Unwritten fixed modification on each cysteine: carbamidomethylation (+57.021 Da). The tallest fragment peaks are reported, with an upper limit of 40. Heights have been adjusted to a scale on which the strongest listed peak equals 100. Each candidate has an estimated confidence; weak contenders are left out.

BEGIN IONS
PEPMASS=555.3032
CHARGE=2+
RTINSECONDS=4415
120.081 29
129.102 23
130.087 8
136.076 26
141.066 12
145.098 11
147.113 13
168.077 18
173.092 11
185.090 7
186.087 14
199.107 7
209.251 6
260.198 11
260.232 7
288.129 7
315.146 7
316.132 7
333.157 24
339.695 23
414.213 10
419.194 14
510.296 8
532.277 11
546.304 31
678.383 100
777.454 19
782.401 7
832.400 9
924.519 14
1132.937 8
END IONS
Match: QGFVPASYLK - very strong
Modified residues: none; Chemical formula: C53H80N12O14; Error: +0.1 ppm; Explained intensity: 84%; Backbone bonds with an ion: 6 of 9; Protein: SH3 domain-containing protein (RvY_12154-1, A0A1D1VKI9); Residues: 1022-1031; Species: Ramazzottius varieornatus; Observed mass: 1108.592 Da
Peak identities: 678.383 (y6+); 546.304 (parent-H2O++); 120.081 (imm. F); 136.076 (imm. Y); 333.157 (b3+); 129.102 (y1-H2O+); 339.695 (y6++); 777.454 (y7+); 168.077 (b2-H2O+); 419.194 (int(PASY)); 924.519 (y8+); 186.087 (b2+); 147.113 (y1+); 532.277 (int(PASYL)); 260.198 (y2+); 414.213 (b4-H2O+); 832.400 (b8-H2O+); 130.087 (y1-NH3+); 510.296 (y4+); 315.146 (b3-H2O+); 316.132 (b3-NH3+)

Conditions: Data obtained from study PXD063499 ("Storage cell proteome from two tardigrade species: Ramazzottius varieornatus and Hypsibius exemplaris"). The study covers Ramazzottius varieornatus and Hypsibius exemplaris. The sample: material: storage cells; treatment: starved 48 h. Peptides were generated by digestion with trypsin. Acquisition details: instrument Orbitrap Exploris 480, fragmentation HCD.